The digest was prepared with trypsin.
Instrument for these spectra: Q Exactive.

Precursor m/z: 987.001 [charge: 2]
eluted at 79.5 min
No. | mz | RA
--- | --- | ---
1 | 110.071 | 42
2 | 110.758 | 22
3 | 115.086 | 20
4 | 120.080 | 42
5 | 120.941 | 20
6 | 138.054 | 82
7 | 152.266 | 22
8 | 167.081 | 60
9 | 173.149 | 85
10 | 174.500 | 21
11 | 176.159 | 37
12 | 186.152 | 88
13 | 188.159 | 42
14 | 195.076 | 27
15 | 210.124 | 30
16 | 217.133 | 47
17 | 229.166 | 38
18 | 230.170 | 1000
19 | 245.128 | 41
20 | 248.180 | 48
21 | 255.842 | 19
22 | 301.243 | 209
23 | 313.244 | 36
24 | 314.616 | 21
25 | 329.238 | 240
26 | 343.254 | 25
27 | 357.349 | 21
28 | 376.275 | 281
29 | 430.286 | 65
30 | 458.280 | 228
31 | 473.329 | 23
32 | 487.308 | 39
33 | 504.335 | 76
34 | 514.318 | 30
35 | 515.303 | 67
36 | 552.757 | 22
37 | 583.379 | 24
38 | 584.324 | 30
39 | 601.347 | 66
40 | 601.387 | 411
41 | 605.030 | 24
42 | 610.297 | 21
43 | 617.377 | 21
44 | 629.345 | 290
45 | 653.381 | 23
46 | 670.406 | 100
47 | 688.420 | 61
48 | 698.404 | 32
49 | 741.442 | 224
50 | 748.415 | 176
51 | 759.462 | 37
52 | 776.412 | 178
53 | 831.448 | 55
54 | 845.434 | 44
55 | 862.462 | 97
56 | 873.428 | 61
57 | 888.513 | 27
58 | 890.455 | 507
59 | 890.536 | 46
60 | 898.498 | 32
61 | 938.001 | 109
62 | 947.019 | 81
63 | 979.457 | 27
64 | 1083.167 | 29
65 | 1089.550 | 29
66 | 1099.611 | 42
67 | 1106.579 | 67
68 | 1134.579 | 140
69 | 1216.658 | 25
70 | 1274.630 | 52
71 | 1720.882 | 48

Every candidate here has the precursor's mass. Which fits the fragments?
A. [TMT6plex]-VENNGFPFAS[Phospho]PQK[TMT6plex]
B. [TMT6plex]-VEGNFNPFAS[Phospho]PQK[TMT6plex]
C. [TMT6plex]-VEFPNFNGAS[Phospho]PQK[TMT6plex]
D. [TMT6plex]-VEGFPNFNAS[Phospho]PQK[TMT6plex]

(B)
b and y ions matched in the spectrum: 7 for A, 10 for B, 6 for C and 7 for D.

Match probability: 99%
Annotation:
m/z 376.28: y1
m/z 504.34: y2
m/z 601.39: y3
m/z 329.24: b1
m/z 458.28: b2
m/z 515.30: b3
m/z 629.35: b4
m/z 776.41: b5
m/z 890.46: b6
m/z 1134.58: b8
m/z 583.38: y3-18
m/z 670.41: y4-98
m/z 741.44: y5-98
m/z 888.51: y6-98
m/z 1099.61: y8-98
m/z 873.43: b6-17
m/z 1274.63: b10-98
m/z 301.24: a1
m/z 430.29: a2
m/z 487.31: a3
m/z 601.35: a4
m/z 748.42: a5
m/z 862.46: a6
m/z 1106.58: a8
m/z 217.13: internal-PF-28
m/z 245.13: internal-PF
m/z 120.08: immonium F
m/z 230.17: cleaved tag